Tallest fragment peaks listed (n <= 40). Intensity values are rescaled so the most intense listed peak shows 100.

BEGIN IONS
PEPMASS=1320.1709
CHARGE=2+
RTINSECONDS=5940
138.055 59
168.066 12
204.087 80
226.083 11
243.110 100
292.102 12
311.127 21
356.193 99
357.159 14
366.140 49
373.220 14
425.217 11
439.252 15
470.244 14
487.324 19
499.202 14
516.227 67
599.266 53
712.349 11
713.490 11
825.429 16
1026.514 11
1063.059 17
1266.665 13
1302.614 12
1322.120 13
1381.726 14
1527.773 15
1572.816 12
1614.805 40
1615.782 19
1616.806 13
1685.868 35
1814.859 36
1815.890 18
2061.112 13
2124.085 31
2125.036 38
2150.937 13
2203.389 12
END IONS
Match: NQLC[+57.0215]PVIEASFNGM[+15.9949]YADLLQLVK [99%]
Precursor error: +5.2 ppm
Backbone bonds with an ion: 11 of 22
Protein match: BPI fold-containing family B member 1 (BPIFB1, Q8TDL5)
Observed mass: 2638.327 Da
Order not fixed by the main ion series: N1-Q2, P5-V6, F11-N12, G13-D17, Q20-K23
Matched peaks:
y4	487.32
y6	713.49
y11	1266.67
y13	1527.77
y14	1614.81
y15	1685.87
y19	2124.09
b2	243.11
b3	356.19
b4	516.23
b6	712.35
b7	825.43
b2-17	226.08
b4-17	499.20
int(C[+57.0215]PV)	357.16
int(PVIE)	439.25
int(LC[+57.0215]PV)	470.24

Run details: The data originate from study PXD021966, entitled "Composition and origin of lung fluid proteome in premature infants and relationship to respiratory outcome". The specimen is from Homo sapiens. Cleaved with trypsin. Peptides were fragmented with HCD and the spectra were recorded on Q Exactive.